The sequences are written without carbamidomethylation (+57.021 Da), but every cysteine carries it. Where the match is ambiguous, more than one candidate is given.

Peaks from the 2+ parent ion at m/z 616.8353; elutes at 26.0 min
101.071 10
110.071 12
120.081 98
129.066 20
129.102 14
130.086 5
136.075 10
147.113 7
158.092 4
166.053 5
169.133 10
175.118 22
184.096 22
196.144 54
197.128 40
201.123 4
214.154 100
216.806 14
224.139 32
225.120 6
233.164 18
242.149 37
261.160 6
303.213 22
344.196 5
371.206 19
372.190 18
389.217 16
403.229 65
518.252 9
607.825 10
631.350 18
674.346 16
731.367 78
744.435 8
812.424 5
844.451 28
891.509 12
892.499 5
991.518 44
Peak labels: 214.154 is a2 | 120.081 is immonium F | 731.367 is y6 | 403.229 is y2 | 991.518 is y8 | 242.149 is b2 | 224.139 is b2-H2O | 844.451 is y7 | 175.118 is y1 | 371.206 is b3-H2O | 233.164 is int(IF-CO) | 372.190 is b3-NH3 | 674.346 is y5 | 389.217 is b3 | 607.825 is precursor-H2O^2 | 101.071 is a1 | 518.252 is y3 | 261.160 is int(IF) | 225.120 is b2-NH3 | 812.424 is b8-H2O | 158.092 is y1-NH3
Peptide matches:
1. QIFLGGVDK(+100.02)R - confident
Mods: succinylation on K9 | Formula: C55H89N15O17 | Calculated mass: 1231.6561 Da | Explained intensity: 69% | Cleavages seen: 7 of 9 | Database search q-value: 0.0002 | From protein: ADP/ATP translocase 2 (Slc25a5, P51881) | Residues: 97-106 | Organism: Mus musculus | Observed mass: 1231.656 Da | Residues the ladder does not order: Q1-I2, G6-V7

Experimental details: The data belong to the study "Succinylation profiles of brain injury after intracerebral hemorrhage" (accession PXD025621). Sample from Mus musculus. Sample details: strain: C57BL/6; material: brain tissue; treatment: sham (saline injection); time: 3 days after surgery; extract: succinyllysine-enriched peptides. The protease used was trypsin. Spectra were acquired by HCD fragmentation; the instrument was Q Exactive HF.